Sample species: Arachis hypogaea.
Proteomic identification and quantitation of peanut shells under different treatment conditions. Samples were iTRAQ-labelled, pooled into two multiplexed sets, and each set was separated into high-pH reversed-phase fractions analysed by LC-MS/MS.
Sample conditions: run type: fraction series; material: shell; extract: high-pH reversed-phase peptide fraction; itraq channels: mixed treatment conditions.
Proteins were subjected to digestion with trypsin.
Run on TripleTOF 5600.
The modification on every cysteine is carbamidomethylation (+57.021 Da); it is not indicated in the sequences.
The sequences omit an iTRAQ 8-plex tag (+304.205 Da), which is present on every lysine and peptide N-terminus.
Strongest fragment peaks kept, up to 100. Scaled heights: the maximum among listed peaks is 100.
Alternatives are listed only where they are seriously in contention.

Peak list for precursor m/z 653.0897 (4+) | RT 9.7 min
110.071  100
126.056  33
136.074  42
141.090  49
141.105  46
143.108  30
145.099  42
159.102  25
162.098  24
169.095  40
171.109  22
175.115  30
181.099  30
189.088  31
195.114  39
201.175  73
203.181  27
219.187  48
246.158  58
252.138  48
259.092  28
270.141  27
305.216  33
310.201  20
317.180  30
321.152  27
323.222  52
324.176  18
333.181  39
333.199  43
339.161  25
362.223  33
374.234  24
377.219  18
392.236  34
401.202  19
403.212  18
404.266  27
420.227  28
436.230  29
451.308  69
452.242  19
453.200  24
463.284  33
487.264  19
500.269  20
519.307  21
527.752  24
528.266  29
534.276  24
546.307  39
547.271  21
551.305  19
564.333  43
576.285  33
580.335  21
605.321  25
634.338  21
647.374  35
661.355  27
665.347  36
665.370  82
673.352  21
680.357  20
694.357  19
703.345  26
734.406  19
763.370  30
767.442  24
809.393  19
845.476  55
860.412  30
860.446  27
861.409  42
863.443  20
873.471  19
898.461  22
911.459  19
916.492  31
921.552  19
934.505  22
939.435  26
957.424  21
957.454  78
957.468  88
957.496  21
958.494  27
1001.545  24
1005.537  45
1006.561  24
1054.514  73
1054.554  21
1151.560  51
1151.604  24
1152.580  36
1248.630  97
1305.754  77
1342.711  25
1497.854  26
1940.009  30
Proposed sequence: SATTPTAAPATSPPPPPSEVDASR (confidence 90%)
Elemental formula: C105[13C]7H181N30[15N]O40
Calculated monoisotopic mass: 2608.3287 Da
Error: +0.4 ppm
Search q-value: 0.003
Measured neutral mass: 2608.330 Da
Peptide ends: one end was not made by the enzyme
Order not fixed by the main ion series: S1-A2, P5-A7, P9-S12, S18-R24
Peak assignments: 763.37 is y7 | 860.41 is y8 | 957.47 is y9 | 1054.51 is y10 | 527.75 is y10 2+ | 1151.56 is y11 | 576.29 is y11 2+ | 1248.63 is y12 | 463.28 is b2 | 564.33 is b3 | 665.37 is b4 | 934.51 is b7 | 1005.54 is b8 | 939.44 is y9-H2O | 647.37 is b4-H2O | 845.48 is b6-H2O | 916.49 is b7-H2O | 401.20 is internal TTPT